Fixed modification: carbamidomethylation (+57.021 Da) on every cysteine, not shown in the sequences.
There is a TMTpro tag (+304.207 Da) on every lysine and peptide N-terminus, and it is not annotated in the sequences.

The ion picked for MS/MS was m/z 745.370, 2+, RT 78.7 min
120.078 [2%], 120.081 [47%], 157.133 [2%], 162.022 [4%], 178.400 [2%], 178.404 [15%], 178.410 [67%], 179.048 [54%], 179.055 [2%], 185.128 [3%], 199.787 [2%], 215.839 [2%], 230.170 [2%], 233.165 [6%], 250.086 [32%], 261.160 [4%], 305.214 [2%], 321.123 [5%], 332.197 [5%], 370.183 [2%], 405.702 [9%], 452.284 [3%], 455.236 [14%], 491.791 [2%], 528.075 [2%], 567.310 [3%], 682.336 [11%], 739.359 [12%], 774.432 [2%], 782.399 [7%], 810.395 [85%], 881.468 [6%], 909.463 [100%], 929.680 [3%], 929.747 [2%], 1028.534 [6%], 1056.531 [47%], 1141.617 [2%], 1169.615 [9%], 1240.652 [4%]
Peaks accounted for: imm. F = 120.081, int. LA-CO = 157.133, y1 = 179.048, int. LA = 185.128, int. FL-CO = 233.165, y2 = 250.086, int. FL = 261.160, cleaved tag = 305.214, y3 = 321.123, int. FLA = 332.197, b1 = 452.284, b2 = 567.310, b3 = 682.336, b4 = 739.359, a5 = 782.399, b5 = 810.395, a6 = 881.468, b6 = 909.463, a7 = 1028.534, b7 = 1056.531, a8 = 1141.617, b8 = 1169.615, b9 = 1240.652
Proposed sequence: FDDGAVFLAAC
Conf.: 0.99
Lower-ranked matches: none
Formula: C61[13C]7H101N13[15N]2O20S | Intensity explained: 77% | Bonds covered: 10 of 10 | Taxon: Homo sapiens | Observed mass: 1488.725 Da | Termini: one end was not made by the enzyme | Order not fixed by the main ion series: none

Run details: Biological source: Homo sapiens. Recorded for this sample: strain: HCT116; material: cell lysate; extract: soluble fraction after 48-58 °C heat gradient; multiplexed treatments: water control, O-acetyl-ADP-ribose, ADP-ribose, nicotinamide, NAD, AMP (1 mM each). Digested with trypsin. Fragmentation by HCD; spectra measured on Orbitrap Fusion Lumos.